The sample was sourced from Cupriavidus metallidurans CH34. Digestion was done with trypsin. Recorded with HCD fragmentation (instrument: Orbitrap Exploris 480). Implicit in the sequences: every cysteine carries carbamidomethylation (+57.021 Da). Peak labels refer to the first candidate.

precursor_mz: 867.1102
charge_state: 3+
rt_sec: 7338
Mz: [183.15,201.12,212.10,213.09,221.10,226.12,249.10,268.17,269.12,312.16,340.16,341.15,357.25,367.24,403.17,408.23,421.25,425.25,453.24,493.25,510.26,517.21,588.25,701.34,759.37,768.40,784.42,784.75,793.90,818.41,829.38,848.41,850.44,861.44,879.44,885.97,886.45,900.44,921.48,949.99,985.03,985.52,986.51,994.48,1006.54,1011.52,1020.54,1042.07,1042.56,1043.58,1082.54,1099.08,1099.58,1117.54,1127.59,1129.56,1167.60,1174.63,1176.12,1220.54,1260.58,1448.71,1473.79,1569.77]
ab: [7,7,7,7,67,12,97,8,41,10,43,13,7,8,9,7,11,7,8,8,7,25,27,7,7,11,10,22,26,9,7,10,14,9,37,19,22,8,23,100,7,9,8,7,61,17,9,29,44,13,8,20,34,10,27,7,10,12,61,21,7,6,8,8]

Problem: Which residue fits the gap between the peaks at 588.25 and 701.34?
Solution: The gap equals 113.09 and corresponds to leucine or isoleucine (L/I), which has a residue mass of 113.08.

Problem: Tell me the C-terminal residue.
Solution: That is arginine (R).

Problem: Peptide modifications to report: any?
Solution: Yes. To be listed: cyclisation to pyroglutamate on the N-terminus.

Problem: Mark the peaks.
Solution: 421.25 (y3 +FVR), 879.44 (y7), 994.48 (y8 +D), 1220.54 (y10 +PE), 793.90 (y13(2+) +PLR), 850.44 (y14(2+) +L), 885.97 (y15(2+) +A), 921.48 (y16(2+) +A), 949.99 (y17(2+) +G), 1006.54 (y18(2+) +L), 1042.07 (y19(2+) +A), 1099.08 (y20(2+) +N), 1127.59 (y21(2+) +G), 1176.12 (y22(2+) +P), 784.42 (y22(3+)), 249.10 (b2 +(-17.03)-QH), 403.17 (b4 +PG), 517.21 (b5 +N), 588.25 (b6 +A), 701.34 (b7 +L), 900.44 (b10 +GAA), 1569.77 (y13-NH3), 1167.60 (y22-NH3(2+)), 221.10 (a2), 861.44 (prec-NH3(3+)), 269.12 (int. PGN), 340.16 (int. PGNA), 453.24 (int. PGNAL), 784.75 (y22(3+) M+1), 1042.56 (y19(2+) M+1), 1099.58 (y20(2+) M+1)

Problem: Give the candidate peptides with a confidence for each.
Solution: (-17.03)-QHPGNALGAALPLRPEDMTPEFVR
Est. probability: 0.99